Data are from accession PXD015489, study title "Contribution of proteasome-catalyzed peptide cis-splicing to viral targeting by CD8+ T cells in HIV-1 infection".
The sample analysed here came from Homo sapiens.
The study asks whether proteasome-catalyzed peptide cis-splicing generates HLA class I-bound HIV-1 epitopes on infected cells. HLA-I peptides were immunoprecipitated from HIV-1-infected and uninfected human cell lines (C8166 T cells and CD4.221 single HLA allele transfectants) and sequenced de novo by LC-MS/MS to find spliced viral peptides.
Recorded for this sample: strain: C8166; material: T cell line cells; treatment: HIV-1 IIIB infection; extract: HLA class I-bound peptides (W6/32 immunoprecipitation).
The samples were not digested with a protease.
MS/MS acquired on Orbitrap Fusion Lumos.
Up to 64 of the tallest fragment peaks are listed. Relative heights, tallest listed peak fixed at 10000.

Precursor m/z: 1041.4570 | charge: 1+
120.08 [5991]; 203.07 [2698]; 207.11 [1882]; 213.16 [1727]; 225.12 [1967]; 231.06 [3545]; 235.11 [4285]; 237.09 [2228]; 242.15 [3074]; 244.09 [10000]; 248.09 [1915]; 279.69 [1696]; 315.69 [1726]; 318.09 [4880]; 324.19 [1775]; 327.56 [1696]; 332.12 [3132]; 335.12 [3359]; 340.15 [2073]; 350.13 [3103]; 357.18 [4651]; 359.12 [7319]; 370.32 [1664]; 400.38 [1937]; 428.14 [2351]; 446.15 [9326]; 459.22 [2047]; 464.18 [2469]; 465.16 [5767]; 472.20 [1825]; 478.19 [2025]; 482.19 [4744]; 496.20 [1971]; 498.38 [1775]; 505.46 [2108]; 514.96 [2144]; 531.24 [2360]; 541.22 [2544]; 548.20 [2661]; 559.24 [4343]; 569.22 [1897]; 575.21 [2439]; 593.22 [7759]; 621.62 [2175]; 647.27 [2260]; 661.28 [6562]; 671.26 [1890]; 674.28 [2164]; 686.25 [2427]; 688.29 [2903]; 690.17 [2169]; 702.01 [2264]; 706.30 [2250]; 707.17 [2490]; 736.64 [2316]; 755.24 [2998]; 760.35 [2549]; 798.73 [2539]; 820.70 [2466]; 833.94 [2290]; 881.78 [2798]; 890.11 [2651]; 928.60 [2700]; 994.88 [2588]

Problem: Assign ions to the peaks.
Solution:
120.08: Imm-F
207.11: a2
235.11: b2
237.09: y2
350.13: b3
465.16: b4
575.21: b5-18
593.22: b5
688.29: b6-18
706.30: b6

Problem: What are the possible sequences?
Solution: FSDDQLVSM (99%)

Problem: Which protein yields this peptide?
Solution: Transcription factor MafA (MAFA, Q8NHW3), residues 227 to 235; the same sequence is also encoded elsewhere (other genes: 1).

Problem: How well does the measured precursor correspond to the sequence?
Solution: Expected m/z 1041.4557; deviation +1.2 ppm.